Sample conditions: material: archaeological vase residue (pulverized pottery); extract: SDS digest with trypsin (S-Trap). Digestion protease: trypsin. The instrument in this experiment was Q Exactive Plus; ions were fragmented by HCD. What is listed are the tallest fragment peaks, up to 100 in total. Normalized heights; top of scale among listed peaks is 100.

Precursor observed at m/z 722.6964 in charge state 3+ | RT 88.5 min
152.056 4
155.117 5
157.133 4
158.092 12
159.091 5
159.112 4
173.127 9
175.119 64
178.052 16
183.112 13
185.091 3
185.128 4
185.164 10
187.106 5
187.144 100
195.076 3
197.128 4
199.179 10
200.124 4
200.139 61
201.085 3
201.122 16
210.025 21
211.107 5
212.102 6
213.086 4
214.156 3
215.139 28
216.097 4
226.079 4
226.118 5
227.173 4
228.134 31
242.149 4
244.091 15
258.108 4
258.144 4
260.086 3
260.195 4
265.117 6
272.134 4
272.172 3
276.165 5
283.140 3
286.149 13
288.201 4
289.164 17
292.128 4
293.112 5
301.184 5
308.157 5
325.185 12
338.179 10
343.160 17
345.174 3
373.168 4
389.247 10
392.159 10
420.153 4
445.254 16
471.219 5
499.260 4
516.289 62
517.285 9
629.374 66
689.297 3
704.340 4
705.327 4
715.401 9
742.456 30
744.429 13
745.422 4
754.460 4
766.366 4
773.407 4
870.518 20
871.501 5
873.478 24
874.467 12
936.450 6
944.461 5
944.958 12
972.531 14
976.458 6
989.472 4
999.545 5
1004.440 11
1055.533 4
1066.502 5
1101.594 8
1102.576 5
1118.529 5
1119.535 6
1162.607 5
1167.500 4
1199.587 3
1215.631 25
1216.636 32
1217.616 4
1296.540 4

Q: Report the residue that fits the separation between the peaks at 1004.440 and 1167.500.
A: The distance between the peaks is 163.060, which fits the residue mass of tyrosine (Y), 163.063.

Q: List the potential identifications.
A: TLNDM[+15.9949]RQEYEQLIAK[+27.9949]NR
How sure: 0.90

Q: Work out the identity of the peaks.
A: 187.14: a2, 629.37: y5, 175.12: y1, 516.29: y4, 200.14: internal-LN-CO, 228.13: internal-LN, 742.46: y6, 215.14: b2, 870.52: y7, 289.16: y2, 343.16: internal-LND, 445.25: y3, 158.09: y1-NH3, 1004.44: b8, 199.18: internal-LI-CO, 265.12: internal-EY-CO, 976.46: y15^2+, 293.11: internal-EY, 1162.61: y9, 944.46: y15-CH4SO^2+, 999.55: y8, 301.18: a3, 499.26: y4-NH3, 1167.50: b9, 185.13: internal-IA, 242.15: internal-QL, 157.13: internal-IA-CO, 1296.54: b10, 197.13: b2-H2O, 258.11: internal-QE, 272.13: y2-NH3, 227.17: internal-LI, 214.16: internal-QL-CO

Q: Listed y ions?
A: y1, y2, y3, y4, y5, y6, y7, y8, y9 and y15.

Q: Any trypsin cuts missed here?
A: 1 missed: after R6.

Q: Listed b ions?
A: b2, b8, b9 and b10.